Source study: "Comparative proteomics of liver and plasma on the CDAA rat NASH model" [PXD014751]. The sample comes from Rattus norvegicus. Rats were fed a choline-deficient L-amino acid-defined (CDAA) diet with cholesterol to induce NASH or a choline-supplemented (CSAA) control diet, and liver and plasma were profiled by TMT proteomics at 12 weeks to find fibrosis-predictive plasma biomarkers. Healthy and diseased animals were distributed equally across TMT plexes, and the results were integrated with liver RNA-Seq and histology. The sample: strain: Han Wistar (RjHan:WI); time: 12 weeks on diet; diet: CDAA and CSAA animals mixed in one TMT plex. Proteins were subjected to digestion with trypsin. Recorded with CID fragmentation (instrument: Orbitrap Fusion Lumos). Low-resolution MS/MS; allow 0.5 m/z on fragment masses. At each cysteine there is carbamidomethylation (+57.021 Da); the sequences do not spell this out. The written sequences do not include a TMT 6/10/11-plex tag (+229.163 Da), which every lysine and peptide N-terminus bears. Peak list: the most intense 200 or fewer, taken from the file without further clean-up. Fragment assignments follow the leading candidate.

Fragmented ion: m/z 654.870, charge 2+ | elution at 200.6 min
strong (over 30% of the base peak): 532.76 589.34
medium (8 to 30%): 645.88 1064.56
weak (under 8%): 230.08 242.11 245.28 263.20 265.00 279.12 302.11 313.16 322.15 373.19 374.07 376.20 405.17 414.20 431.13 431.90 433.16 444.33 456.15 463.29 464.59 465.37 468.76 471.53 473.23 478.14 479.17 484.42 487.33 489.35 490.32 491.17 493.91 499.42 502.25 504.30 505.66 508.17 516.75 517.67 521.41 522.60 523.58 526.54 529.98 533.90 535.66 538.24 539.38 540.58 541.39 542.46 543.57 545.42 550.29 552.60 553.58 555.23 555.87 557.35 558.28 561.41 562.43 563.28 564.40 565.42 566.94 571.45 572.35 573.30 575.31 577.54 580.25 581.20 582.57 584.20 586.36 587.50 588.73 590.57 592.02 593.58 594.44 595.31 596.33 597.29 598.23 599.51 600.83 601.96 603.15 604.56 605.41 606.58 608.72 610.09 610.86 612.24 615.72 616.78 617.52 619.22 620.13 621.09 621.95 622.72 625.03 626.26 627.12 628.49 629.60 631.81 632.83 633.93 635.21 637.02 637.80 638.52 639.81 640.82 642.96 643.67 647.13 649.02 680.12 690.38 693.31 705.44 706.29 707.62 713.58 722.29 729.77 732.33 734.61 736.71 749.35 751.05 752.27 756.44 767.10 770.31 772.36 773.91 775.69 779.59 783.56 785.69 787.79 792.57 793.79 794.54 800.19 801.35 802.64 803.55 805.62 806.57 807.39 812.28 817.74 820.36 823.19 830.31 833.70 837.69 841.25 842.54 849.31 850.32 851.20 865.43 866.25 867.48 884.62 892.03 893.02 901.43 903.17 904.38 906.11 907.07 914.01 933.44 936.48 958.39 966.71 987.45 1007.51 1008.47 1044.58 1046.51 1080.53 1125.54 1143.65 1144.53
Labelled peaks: 589.34 [b4], 865.43 [b6], 936.48 [b7], 1007.51 [b8], 1064.56 [b9], 572.35 [b4-NH3], 645.88 [prec-H2O^2+], 573.30 [b4-NH3 M+1], 866.25 [b6 M+1], 1008.47 [b8 M+1]
Possible peptides: {"SGQSYLAAGLL": "almost certain"}
Modifications: only the fixed ones; Elemental formula: C56[13C]4H98N13[15N]O18; Theoretical neutral mass: 1307.7288 Da; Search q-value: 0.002; From protein: Peroxisomal trans-2-enoyl-CoA reductase (Pecr, Q9WVK3); Measured neutral mass: 1307.725 Da